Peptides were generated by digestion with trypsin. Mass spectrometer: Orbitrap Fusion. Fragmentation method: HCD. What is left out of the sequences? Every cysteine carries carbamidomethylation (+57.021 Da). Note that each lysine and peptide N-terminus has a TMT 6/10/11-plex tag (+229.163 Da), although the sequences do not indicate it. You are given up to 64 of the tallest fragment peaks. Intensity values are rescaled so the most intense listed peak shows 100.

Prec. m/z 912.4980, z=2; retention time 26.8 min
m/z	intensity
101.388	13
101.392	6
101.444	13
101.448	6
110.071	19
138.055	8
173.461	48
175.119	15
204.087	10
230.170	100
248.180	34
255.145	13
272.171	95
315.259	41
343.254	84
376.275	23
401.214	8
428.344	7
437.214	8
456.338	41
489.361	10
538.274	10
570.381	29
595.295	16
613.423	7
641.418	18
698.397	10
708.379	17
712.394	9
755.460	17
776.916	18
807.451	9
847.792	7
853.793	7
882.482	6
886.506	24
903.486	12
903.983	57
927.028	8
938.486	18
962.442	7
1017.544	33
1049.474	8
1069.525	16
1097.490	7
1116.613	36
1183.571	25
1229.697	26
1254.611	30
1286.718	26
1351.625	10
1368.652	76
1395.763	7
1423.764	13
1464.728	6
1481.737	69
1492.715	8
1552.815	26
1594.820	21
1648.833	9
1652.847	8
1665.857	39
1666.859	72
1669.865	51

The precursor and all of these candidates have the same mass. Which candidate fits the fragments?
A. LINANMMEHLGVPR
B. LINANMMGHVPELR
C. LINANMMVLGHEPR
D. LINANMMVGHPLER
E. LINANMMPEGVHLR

Choice C, LINANMMVLGHEPR.

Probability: 99%
Ions assigned:
- cleaved tag, 230.170
- y2, 272.171
- b1, 343.254
- y12, 1368.652
- y13, 1481.737
- parent-NH3(2+), 903.983
- a1, 315.259
- b2, 456.338
- b8, 1116.613
- b7, 1017.544
- y11, 1254.611
- b3, 570.381
- b10, 1286.718
- b9, 1229.697
- b12, 1552.815
- y10, 1183.571
- b6, 886.506
- immonium H, 110.071
- b12(2+), 776.916
- y8, 938.486
- b4, 641.418
- b5, 755.460
- y6, 708.379
- y9, 1069.525
- y5, 595.295
- y1, 175.119
- b11, 1423.764
- y2-NH3, 255.145
- parent-H2O(2+), 903.486
- y4, 538.274
- y12-NH3, 1351.625
- y7, 807.451
- b11(2+), 712.394
- y3, 401.214
- int(LGHE), 437.214
- a4, 613.423
- a2, 428.344